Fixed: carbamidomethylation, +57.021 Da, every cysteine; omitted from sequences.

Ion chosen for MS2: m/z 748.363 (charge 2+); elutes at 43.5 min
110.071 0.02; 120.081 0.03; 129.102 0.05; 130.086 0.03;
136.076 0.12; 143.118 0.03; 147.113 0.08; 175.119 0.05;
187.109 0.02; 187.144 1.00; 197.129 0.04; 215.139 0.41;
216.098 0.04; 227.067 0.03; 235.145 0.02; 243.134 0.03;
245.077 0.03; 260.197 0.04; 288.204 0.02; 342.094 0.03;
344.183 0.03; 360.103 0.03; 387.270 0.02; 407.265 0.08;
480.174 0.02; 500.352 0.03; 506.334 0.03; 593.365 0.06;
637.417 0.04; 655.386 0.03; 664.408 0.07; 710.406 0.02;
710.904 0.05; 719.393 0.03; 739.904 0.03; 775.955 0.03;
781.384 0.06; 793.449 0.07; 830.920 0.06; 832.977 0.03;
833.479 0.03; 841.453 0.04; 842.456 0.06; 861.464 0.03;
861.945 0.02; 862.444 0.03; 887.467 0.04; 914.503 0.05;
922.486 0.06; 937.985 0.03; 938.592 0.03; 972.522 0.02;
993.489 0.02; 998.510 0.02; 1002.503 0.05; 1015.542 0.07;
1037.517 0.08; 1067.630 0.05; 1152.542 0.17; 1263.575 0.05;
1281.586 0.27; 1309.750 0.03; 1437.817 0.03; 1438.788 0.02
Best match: TLEDDEEASVFLK (prob. 99%)
PTMs: none; Calculated mass: 1494.7090 Da; Observed mass: 1494.711 Da
Peak identities: a2 187.144; b2 215.139; y11 1281.586; y10 1152.542; y1 147.113; y3 407.265; y9 1037.517; y6 664.408; y7 793.449; y8 922.486; y5 593.365; y1-H2O 129.102; y11-H2O 1263.575; b2-H2O 197.129; y2 260.197; int(EDD-H2O) 342.094; y4 506.334; Imm-F 120.081; int(EDD) 360.103; int(LE) 243.134; b3 344.183; y1-NH3 130.086; int(ED-H2O) 227.067; int(ED) 245.077; int(SV) 187.109

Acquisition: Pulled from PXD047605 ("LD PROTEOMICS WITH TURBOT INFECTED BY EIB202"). The biological source of the sample is Scophthalmus maximus. The sample: material: liver lipid droplets; time: 48 hours post-injection; treatment: PBS injection (control). Digestion was done with trypsin. MS2 spectra: HCD, acquired on Q Exactive HF.